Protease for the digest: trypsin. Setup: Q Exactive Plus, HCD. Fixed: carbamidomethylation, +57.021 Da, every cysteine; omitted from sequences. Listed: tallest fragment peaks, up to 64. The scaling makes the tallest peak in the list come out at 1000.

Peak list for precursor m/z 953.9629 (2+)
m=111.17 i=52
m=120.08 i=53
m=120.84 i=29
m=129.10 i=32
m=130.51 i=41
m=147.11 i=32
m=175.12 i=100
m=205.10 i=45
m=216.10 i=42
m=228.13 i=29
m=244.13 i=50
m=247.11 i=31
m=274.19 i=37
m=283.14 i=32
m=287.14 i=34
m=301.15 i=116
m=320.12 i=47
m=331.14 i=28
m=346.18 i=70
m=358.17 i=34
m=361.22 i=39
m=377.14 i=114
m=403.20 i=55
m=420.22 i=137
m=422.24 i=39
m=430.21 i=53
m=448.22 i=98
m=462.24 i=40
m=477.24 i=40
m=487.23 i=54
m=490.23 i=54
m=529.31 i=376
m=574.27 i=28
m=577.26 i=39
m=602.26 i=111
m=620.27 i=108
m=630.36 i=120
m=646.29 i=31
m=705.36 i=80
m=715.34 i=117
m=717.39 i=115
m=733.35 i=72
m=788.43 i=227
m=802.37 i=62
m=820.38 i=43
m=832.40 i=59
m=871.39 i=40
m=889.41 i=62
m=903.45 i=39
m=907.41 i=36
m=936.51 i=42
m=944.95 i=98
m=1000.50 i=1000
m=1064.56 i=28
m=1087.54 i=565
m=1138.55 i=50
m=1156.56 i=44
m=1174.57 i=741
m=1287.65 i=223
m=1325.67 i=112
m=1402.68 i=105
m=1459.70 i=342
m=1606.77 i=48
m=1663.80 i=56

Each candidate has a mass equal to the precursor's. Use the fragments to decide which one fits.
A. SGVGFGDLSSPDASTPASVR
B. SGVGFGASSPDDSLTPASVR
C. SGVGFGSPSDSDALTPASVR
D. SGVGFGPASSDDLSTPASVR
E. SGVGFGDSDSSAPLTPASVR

Option: A; peptide: SGVGFGDLSSPDASTPASVR. Matched b and y ions by option: 24 for A, 13 for B, 13 for C, 14 for D and 15 for E.

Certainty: very high
Peak assignments:
- 175.12: y1
- 274.19: y2
- 361.22: y3
- 529.31: y5
- 630.36: y6
- 717.39: y7
- 788.43: y8
- 903.45: y9
- 1000.50: y10
- 1087.54: y11
- 1174.57: y12
- 1287.65: y13
- 1402.68: y14
- 1459.70: y15
- 1606.77: y16
- 1663.80: y17
- 832.40: y17²⁺
- 244.13: b3
- 301.15: b4
- 448.22: b5
- 620.27: b7
- 733.35: b8
- 820.38: b9
- 907.41: b10
- 1156.56: y12-H2O
- 283.14: b4-H2O
- 430.21: b5-H2O
- 487.23: b6-H2O
- 602.26: b7-H2O
- 715.34: b8-H2O
- 802.37: b9-H2O
- 889.41: b10-H2O
- 420.22: a5
- 705.36: a8
- 944.95: parent-H2O²⁺
- 205.10: int GF
- 320.12: int FGD
- 377.14: int GFGD
- 120.08: imm F